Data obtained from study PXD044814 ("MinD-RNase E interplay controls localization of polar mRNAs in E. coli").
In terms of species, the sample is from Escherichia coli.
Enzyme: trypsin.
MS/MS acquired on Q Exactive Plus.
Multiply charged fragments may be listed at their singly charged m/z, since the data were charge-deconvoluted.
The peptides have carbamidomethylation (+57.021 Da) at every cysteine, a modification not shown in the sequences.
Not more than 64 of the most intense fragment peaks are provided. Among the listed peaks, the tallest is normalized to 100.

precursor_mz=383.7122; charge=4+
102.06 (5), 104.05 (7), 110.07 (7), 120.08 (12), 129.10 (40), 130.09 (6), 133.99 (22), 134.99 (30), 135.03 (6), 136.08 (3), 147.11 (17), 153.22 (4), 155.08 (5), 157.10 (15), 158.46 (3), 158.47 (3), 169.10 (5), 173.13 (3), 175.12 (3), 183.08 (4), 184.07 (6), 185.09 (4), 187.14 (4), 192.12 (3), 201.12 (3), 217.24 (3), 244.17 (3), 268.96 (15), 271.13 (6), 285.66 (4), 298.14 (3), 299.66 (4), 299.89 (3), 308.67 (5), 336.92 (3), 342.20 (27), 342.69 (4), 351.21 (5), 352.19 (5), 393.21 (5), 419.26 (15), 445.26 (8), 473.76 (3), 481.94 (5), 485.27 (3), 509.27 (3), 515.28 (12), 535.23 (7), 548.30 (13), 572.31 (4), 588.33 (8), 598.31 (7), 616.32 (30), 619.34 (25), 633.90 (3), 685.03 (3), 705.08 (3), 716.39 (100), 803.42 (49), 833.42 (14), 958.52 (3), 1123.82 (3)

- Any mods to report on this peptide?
  No, none.

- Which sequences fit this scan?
  #1 MRLNTLSPAEGSKK - 99%

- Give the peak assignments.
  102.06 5 E immonium
104.05 7 M immonium
110.07 7 unknown
120.08 12 unknown
129.10 40 y1-H2O
130.09 6 y1-NH3
133.99 22 unknown
134.99 30 unknown
135.03 6 unknown
136.08 3 unknown
147.11 17 y1
153.22 4 unknown
155.08 5 unknown
157.10 15 int(SP-CO)
158.46 3 unknown
158.47 3 unknown
169.10 5 int(PA)
173.13 3 unknown
175.12 3 unknown
183.08 4 unknown
184.07 6 unknown
185.09 4 int(SP)
187.14 4 unknown
192.12 3 unknown
201.12 3 b3++
217.24 3 unknown
244.17 3 unknown
268.96 15 unknown
271.13 6 b2-NH3
285.66 4 unknown
298.14 3 int(PAE)
299.66 4 b5-H2O++
299.89 3 unknown
308.67 5 b5++
336.92 3 unknown
342.20 27 unknown
342.69 4 unknown
351.21 5 unknown
352.19 5 unknown
393.21 5 y8-H2O++
419.26 15 y4
445.26 8 unknown
473.76 3 unknown
481.94 5 unknown
485.27 3 unknown
509.27 3 y10++
515.28 12 b4
535.23 7 unknown
548.30 13 y5
572.31 4 unknown
588.33 8 a5
598.31 7 b5-H2O
616.32 30 b5
619.34 25 y6
633.90 3 unknown
685.03 3 unknown
705.08 3 unknown
716.39 100 y7
803.42 49 y8
833.42 14 unknown
958.52 3 unknown
1123.82 3 unknown